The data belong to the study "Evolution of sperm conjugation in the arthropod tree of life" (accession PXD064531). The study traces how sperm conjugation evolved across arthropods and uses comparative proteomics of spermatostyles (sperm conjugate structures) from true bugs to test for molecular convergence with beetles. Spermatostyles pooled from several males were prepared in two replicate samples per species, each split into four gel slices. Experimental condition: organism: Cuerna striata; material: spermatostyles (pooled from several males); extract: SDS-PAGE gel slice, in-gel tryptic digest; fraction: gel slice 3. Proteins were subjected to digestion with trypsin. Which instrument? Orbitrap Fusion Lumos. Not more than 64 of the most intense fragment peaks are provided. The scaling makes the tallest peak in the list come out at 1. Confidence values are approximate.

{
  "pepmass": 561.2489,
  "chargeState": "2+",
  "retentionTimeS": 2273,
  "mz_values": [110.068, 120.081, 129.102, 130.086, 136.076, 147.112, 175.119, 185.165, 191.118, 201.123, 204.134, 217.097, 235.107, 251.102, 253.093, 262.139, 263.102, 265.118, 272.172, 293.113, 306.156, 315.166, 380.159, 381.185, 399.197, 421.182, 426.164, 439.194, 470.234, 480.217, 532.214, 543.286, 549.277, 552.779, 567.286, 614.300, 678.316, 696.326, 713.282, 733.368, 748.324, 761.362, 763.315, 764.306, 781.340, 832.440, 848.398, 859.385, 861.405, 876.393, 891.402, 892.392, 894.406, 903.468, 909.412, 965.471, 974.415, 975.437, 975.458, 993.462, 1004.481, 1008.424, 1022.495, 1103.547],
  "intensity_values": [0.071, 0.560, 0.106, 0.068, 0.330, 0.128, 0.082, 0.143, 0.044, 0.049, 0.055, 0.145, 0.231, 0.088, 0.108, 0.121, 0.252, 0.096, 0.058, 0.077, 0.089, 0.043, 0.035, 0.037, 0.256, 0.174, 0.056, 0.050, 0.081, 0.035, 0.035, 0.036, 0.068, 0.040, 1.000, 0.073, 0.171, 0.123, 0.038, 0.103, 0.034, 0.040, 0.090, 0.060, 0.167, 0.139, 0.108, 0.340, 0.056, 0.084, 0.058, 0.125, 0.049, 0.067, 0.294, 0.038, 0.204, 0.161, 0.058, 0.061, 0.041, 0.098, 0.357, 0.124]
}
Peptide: FDYEPAHDK - 99%
PTMs: none
Chemical formula: C51H68N12O17
Calculated monoisotopic mass: 1120.4825 Da
Mass error: +0.6 ppm
Share of listed intensity explained: 57%
Cleavages seen: 8 of 8
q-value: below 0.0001
Residues the ladder does not order: none
Assignments: 567.29 (y5); 120.08 (Imm-F); 859.39 (y7); 136.08 (Imm-Y); 399.20 (y3); 263.10 (b2); 235.11 (a2); 974.42 (y8); 421.18 (PAHD internal); 678.32 (y6-H2O); 147.11 (y1); 696.33 (y6); 262.14 (y2); 253.09 (HD internal); 129.10 (y1-H2O); 265.12 (YE-CO internal); 306.16 (PAH internal); 470.23 (y4); 293.11 (YE internal); 549.28 (y5-H2O); 130.09 (y1-NH3); 426.16 (b3); 381.19 (y3-H2O)